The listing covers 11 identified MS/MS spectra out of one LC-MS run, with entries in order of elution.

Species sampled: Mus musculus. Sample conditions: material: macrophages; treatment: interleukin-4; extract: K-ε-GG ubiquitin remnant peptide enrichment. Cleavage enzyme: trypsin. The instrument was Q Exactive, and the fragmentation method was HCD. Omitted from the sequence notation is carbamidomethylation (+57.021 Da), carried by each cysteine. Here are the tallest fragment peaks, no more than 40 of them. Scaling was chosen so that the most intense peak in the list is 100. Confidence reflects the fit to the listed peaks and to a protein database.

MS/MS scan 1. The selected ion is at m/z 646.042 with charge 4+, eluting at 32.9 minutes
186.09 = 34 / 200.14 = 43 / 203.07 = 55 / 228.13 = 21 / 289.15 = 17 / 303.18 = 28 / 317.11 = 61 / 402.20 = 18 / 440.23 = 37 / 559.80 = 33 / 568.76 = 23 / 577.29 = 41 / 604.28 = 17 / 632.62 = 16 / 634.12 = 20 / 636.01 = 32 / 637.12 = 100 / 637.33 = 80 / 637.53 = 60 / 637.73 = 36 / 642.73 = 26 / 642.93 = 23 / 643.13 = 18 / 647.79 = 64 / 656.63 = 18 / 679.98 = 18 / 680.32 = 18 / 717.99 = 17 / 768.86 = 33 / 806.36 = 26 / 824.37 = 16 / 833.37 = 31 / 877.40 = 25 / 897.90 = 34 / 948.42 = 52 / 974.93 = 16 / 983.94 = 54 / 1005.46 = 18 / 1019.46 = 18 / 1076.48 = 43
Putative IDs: {"SDNINAATEEK(gg)SAMQANDHHQR": "99%"}
Chemical formula: C101H161N37O41S; Cleavages seen: 18 of 21; Species: Mus musculus; Order not shown by the fragments: S1-D2, N17-D18, Q21-R22
Peak annotations:
m/z 186.09: internal NA
m/z 200.14: internal NI-CO
m/z 203.07: b2
m/z 228.13: internal NI
m/z 289.15: y4²⁺
m/z 303.18: y2
m/z 317.11: b3
m/z 440.23: y3
m/z 568.76: y9²⁺
m/z 577.29: y4
m/z 604.28: y10²⁺
m/z 632.62: y15³⁺
m/z 647.79: y11²⁺
m/z 679.98: y17³⁺
m/z 717.99: y18³⁺
m/z 768.86: y12²⁺
m/z 806.36: y6
m/z 824.37: y13-H2O²⁺
m/z 833.37: y13²⁺
m/z 877.40: y7
m/z 897.90: y14²⁺
m/z 948.42: y15²⁺
m/z 974.93: y16-H2O²⁺
m/z 983.94: y16²⁺
m/z 1005.46: y8
m/z 1019.46: y17²⁺
m/z 1076.48: y18²⁺

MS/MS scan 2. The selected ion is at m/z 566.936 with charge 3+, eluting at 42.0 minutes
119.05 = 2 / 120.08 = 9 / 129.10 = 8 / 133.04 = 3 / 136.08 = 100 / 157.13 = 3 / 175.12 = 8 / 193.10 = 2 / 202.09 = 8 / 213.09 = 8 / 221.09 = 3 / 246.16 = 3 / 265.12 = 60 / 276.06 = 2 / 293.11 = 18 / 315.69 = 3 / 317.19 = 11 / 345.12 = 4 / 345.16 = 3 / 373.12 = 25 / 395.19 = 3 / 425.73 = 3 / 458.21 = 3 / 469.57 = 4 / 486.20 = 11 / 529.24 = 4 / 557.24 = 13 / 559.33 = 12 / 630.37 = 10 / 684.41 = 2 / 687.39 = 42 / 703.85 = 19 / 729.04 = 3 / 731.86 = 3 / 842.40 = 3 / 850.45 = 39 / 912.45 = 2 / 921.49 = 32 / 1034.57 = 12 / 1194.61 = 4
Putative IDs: {"YEPDCLAYGAK(gg)AAR": "99%"}
Chemical formula: C73H111N21O24S; Cleavages seen: 11 of 13; Species: Mus musculus; Order not shown by the fragments: Y1-E2, P3-D4
Peak annotations:
m/z 133.04: imm(C(cam))
m/z 136.08: imm(Y)
m/z 175.12: y1
m/z 193.10: internal YG-CO
m/z 213.09: internal PD
m/z 221.09: internal YG
m/z 246.16: y2
m/z 265.12: a2
m/z 276.06: internal DC
m/z 293.11: b2
m/z 315.69: y5²⁺
m/z 317.19: y3
m/z 345.16: internal CLA
m/z 373.12: internal PDC
m/z 425.73: y7²⁺
m/z 469.57: y12³⁺
m/z 486.20: internal PDCL
m/z 557.24: internal PDCLA
m/z 559.33: y4
m/z 630.37: y5
m/z 687.39: y6
m/z 703.85: y12²⁺
m/z 850.45: y7
m/z 921.49: y8
m/z 1034.57: y9
m/z 1194.61: y10

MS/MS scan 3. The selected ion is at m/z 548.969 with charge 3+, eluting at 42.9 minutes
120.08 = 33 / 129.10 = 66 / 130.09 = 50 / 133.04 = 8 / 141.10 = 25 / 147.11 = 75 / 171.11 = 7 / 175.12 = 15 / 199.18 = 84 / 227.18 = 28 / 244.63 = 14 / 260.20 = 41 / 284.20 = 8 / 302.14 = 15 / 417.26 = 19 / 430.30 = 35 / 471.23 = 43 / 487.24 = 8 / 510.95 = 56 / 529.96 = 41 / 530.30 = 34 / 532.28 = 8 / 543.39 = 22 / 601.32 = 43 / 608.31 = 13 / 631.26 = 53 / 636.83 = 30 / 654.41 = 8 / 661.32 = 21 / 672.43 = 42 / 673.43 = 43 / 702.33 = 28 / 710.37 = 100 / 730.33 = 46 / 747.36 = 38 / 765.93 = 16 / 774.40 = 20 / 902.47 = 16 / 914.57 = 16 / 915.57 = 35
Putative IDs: {"ARQDCVK(gg)EIGLLK isolated at M+1": "99%"}
Chemical formula: C69H122N22O22S; Cleavages seen: 8 of 12; Species: Mus musculus; Order not shown by the fragments: A1-D4, G10-L11
Peak annotations:
m/z 129.10: y1-H2O
m/z 130.09: y1-NH3
m/z 133.04: imm(C(cam))
m/z 147.11: y1
m/z 260.20: y2
m/z 284.20: internal IGL
m/z 430.30: y4
m/z 471.23: b4
m/z 543.39: y5
m/z 631.26: b5
m/z 654.41: y6-H2O
m/z 672.43: y6
m/z 673.43: y6+i
m/z 702.33: a6
m/z 730.33: b6
m/z 914.57: y7
m/z 915.57: y7+i

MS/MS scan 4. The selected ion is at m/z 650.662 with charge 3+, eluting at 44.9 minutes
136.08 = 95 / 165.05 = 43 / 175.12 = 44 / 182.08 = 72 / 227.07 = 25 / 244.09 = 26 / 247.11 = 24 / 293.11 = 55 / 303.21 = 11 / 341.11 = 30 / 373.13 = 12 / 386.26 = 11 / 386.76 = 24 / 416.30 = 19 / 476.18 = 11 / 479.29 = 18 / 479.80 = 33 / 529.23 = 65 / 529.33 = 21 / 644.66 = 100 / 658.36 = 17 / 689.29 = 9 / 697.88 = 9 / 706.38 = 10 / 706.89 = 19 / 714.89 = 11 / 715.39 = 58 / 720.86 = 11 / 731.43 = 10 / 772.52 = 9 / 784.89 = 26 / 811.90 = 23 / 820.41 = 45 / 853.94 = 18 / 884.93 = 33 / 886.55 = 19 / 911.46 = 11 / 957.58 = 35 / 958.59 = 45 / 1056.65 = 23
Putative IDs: {"QDNYNEEVADLK(gg)LKR isolated at M+1": "90%"}
Chemical formula: C82H133N25O30; Cleavages seen: 9 of 14; Species: Mus musculus; Order not shown by the fragments: Q1-D2, N3-Y4, N5-E7, L11-K12
Peak annotations:
m/z 136.08: imm(Y)
m/z 175.12: y1
m/z 227.07: b2-NH3
m/z 244.09: b2
m/z 303.21: y2
m/z 341.11: b3-NH3
m/z 373.13: internal NEE
m/z 386.26: y5²⁺
m/z 386.76: y5²⁺+i
m/z 416.30: y3
m/z 479.29: y7²⁺
m/z 479.80: y7²⁺+i
m/z 644.66: prec-NH3³⁺
m/z 706.38: y11-NH3²⁺
m/z 706.89: y11-NH3²⁺+i
m/z 714.89: y11²⁺
m/z 715.39: y11²⁺+i
m/z 886.55: y6
m/z 957.58: y7
m/z 958.59: y7+i
m/z 1056.65: y8

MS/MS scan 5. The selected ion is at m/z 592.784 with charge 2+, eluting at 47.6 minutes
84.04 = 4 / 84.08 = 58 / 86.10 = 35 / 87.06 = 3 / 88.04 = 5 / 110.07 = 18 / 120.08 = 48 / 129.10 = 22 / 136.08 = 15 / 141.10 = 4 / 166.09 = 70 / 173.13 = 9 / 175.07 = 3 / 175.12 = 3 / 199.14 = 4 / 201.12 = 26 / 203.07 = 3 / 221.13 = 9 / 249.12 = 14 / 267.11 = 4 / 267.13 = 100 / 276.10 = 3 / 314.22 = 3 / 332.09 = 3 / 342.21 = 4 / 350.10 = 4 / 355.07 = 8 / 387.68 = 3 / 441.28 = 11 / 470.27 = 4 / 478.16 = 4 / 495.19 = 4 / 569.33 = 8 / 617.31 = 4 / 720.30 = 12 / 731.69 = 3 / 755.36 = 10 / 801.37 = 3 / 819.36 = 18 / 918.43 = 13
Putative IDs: {"DSM(ox)QK(gg)VVTF": "99%"}
Chemical formula: C50H81N13O18S; Cleavages seen: 7 of 8; Order not shown by the fragments: D1-S2
Peak annotations:
m/z 84.04: imm(Q-NH3)
m/z 88.04: a1
m/z 120.08: imm(F)
m/z 166.09: y1
m/z 173.13: internal VT-CO
m/z 175.07: a2
m/z 199.14: internal VV
m/z 201.12: internal VT
m/z 203.07: b2
m/z 249.12: y2-H2O
m/z 267.13: y2
m/z 276.10: internal M(ox)Q
m/z 314.22: internal K(gg)V-CO
m/z 332.09: b3-H2O
m/z 342.21: internal K(gg)V
m/z 350.10: b3
m/z 441.28: internal K(gg)VV
m/z 470.27: internal QK(gg)V
m/z 478.16: b4
m/z 617.31: internal M(ox)QK(gg)V
m/z 720.30: b5
m/z 819.36: b6
m/z 918.43: b7

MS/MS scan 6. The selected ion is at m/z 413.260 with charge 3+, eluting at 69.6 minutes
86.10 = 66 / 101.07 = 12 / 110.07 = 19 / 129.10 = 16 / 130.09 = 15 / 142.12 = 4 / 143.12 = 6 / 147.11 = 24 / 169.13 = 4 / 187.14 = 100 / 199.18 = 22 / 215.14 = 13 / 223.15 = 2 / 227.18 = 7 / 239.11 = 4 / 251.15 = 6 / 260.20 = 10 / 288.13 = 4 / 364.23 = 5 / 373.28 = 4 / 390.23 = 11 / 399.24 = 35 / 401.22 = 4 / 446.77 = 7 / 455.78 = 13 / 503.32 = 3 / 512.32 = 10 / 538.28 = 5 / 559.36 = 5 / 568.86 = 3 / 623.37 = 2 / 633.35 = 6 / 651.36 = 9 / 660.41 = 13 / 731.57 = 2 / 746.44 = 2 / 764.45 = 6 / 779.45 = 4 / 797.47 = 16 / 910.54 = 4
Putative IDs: {"TLLLHTWLLK": "99%"}
Chemical formula: C61H100N14O13; Cleavages seen: 9 of 9; Species: Mus musculus; Order not shown by the fragments: none
Peak annotations:
m/z 86.10: imm(L/I)
m/z 110.07: imm(H)
m/z 129.10: y1-H2O
m/z 130.09: y1-NH3
m/z 147.11: y1
m/z 187.14: y3²⁺
m/z 199.18: internal LL-CO
m/z 215.14: b2
m/z 223.15: internal LH-CO
m/z 227.18: internal LL
m/z 239.11: internal HT
m/z 251.15: internal LH
m/z 260.20: y2
m/z 288.13: internal TW
m/z 364.23: internal LLH
m/z 373.28: y3
m/z 390.23: y6-H2O²⁺
m/z 399.24: y6²⁺
m/z 401.22: internal TWL
m/z 446.77: y7-H2O²⁺
m/z 455.78: y7²⁺
m/z 512.32: y8²⁺
m/z 538.28: internal LHTW
m/z 559.36: y4
m/z 568.86: y9²⁺
m/z 660.41: y5
m/z 779.45: y6-H2O
m/z 797.47: y6

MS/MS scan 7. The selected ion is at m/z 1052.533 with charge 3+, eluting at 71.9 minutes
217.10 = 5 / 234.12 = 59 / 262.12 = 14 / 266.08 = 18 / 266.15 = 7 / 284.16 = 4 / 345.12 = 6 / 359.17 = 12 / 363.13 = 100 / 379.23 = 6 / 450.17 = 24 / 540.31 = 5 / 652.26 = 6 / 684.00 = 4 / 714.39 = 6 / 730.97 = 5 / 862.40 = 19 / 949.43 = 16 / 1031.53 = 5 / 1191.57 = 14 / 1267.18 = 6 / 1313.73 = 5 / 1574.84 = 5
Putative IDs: {"NFPVSIPVHPTNSALNYLK(gg)SPITTSPSC": "90%"}
Chemical formula: C140H219N37O44S; Cleavages seen: 10 of 27; Species: Mus musculus; Order not shown by the fragments: N1-F2, V4-L15, N16-L18, P21-I22, S27-C28
Peak annotations:
m/z 234.12: a2
m/z 262.12: b2
m/z 266.08: y2
m/z 266.15: internal PVS-H2O
m/z 284.16: internal PVS
m/z 345.12: y3-H2O
m/z 359.17: b3
m/z 363.13: y3
m/z 450.17: y4
m/z 652.26: y6
m/z 862.40: y8
m/z 949.43: y9
m/z 1191.57: y10
m/z 1574.84: b15

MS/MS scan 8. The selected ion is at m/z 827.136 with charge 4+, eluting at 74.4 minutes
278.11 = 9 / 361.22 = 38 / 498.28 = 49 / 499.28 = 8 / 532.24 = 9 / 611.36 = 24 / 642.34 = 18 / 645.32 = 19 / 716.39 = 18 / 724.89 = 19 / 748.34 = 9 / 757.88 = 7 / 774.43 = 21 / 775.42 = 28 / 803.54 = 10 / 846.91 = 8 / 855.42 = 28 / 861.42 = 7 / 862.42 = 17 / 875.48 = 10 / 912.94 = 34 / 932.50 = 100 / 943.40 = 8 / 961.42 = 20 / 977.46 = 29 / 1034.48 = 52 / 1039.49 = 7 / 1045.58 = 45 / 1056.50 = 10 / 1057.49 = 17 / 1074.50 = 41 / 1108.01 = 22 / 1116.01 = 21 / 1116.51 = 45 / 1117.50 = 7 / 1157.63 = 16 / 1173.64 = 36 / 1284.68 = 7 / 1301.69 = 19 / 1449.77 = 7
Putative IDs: {"DSSK(gg)LNDSLYNEDCTFQQLGTYIHSVR isolated at M+1": "99%"}
Chemical formula: C140H214N40O51S; Cleavages seen: 19 of 26; Species: Mus musculus; Order not shown by the fragments: D1-K4, N6-S8, S25-R27
Peak annotations:
m/z 278.11: internal YN
m/z 361.22: y3
m/z 498.28: y4
m/z 532.24: b4
m/z 611.36: y5
m/z 642.34: y11-H2O²⁺
m/z 645.32: b5
m/z 724.89: y12²⁺
m/z 774.43: y6
m/z 775.42: y13²⁺
m/z 846.91: y14-NH3²⁺
m/z 855.42: y14²⁺
m/z 875.48: y7
m/z 912.94: y15²⁺
m/z 932.50: y8
m/z 943.40: b8-H2O
m/z 961.42: b8
m/z 977.46: y16²⁺
m/z 1034.48: y17²⁺
m/z 1045.58: y9
m/z 1056.50: b9-H2O
m/z 1057.49: b9-NH3
m/z 1074.50: b9
m/z 1116.01: y18²⁺
m/z 1116.51: y18²⁺+i
m/z 1173.64: y10
m/z 1284.68: y11-NH3
m/z 1301.69: y11

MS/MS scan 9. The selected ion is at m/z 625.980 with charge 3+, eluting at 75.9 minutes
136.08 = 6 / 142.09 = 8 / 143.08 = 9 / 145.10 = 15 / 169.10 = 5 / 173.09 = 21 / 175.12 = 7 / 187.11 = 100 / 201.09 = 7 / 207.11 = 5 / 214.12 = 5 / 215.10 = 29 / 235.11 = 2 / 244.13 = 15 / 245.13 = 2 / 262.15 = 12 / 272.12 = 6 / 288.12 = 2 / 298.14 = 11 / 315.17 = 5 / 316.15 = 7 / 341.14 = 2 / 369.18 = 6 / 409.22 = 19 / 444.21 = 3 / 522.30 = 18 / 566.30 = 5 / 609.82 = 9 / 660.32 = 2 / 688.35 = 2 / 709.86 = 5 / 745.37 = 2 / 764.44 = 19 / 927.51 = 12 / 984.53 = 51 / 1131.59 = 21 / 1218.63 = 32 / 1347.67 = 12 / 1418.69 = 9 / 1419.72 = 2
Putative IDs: {"N(deam)VTAAAESFGYK(gg)IFSR": "90%"}
Chemical formula: C84H126N22O27; Cleavages seen: 14 of 15; Species: Mus musculus; Order not shown by the fragments: N1-V2
Peak annotations:
m/z 136.08: imm(Y)
m/z 143.08: internal AA
m/z 145.10: internal TA-CO
m/z 173.09: internal TA
m/z 175.12: y1
m/z 187.11: a2
m/z 201.09: internal AE
m/z 207.11: internal SF-CO
m/z 214.12: internal AAA
m/z 215.10: b2
m/z 235.11: internal SF
m/z 244.13: internal TAA
m/z 245.13: y2-NH3
m/z 262.15: y2
m/z 272.12: internal AAE
m/z 288.12: internal AES
m/z 298.14: b3-H2O
m/z 315.17: internal TAAA
m/z 316.15: b3
m/z 369.18: b4-H2O
m/z 409.22: y3
m/z 522.30: y4
m/z 566.30: y8²⁺
m/z 609.82: y9²⁺
m/z 709.86: y11²⁺
m/z 745.37: y12²⁺
m/z 764.44: y5
m/z 927.51: y6
m/z 984.53: y7
m/z 1131.59: y8
m/z 1218.63: y9
m/z 1347.67: y10
m/z 1418.69: y11

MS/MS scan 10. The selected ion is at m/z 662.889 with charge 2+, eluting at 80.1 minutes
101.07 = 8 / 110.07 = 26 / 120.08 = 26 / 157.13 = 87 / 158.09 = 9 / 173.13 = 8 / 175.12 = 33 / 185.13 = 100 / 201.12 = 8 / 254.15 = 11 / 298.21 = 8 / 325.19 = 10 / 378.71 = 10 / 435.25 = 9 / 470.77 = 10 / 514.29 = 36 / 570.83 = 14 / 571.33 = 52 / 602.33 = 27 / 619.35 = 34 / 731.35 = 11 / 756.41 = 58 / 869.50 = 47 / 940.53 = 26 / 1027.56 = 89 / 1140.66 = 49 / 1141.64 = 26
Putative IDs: {"ALLSALHW(diox)LLR": "85%"}
Chemical formula: C62H101N17O15; Cleavages seen: 7 of 10; Species: Mus musculus; Order not shown by the fragments: A1-L2, W8-L10
Peak annotations:
m/z 110.07: imm(H)
m/z 157.13: a2
m/z 158.09: y1-NH3
m/z 173.13: internal LS-CO
m/z 175.12: y1
m/z 185.13: b2
m/z 201.12: internal LS
m/z 298.21: b3
m/z 378.71: y5²⁺
m/z 435.25: y6²⁺
m/z 470.77: y7²⁺
m/z 514.29: y8²⁺
m/z 570.83: y9²⁺
m/z 602.33: y4-NH3
m/z 619.35: y4
m/z 756.41: y5
m/z 869.50: y6
m/z 940.53: y7
m/z 1027.56: y8

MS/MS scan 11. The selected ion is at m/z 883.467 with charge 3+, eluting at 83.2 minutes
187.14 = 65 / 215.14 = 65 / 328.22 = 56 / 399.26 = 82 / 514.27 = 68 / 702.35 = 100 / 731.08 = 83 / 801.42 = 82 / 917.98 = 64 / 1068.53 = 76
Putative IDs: {"TLLAIGGWKFGPAPFSAMVSTPQNR isolated at M+2": "90%"}
Chemical formula: C122H188N32O32S; Cleavages seen: 7 of 24; Species: Mus musculus; Order not shown by the fragments: T1-L2, I5-W8, K9-M18, S20-T21, P22-R25
Peak annotations:
m/z 187.14: a2
m/z 215.14: b2
m/z 328.22: b3
m/z 399.26: b4
m/z 514.27: y4
m/z 702.35: y6
m/z 801.42: y7
m/z 917.98: y17²⁺